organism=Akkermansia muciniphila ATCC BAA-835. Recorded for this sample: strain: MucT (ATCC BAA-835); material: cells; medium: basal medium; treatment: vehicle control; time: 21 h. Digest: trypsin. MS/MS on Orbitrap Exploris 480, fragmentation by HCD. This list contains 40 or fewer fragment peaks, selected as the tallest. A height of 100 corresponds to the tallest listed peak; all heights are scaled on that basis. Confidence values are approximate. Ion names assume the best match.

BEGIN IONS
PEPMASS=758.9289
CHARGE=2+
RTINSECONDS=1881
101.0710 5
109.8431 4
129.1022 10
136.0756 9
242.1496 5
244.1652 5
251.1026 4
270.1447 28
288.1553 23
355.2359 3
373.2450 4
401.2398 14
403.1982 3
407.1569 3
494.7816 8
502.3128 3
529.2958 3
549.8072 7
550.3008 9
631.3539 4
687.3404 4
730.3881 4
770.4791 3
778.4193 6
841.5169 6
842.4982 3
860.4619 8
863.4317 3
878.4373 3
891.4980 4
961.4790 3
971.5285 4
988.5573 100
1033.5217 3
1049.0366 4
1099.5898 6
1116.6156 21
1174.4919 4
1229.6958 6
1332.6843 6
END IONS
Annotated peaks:
y8: 988.5573
b3-H2O: 270.1447
b3: 288.1553
y9: 1116.6156
b4: 401.2398
y1-H2O: 129.1022
y9-NH3²⁺: 550.3008
y8²⁺: 494.7816
y9-H2O²⁺: 549.8072
y10: 1229.6958
y9-NH3: 1099.5898
y6: 778.4193
imm. Q: 101.0710
internal-LQ: 242.1496
y5: 631.3539
y8-NH3: 971.5285
a4: 373.2450
y7: 891.4980
y4: 502.3128
b5: 529.2958
internal-LLQ: 355.2359
Sequence: SSLLQPLFEQARK
Estimated probability: 99%
PTMs: none
Chemical formula: C68H113N19O20
Error: +1.5 ppm
Backbone bonds with an ion: 7 of 12
Taxon: Akkermansia muciniphila
Precursor neutral mass: 1515.843 Da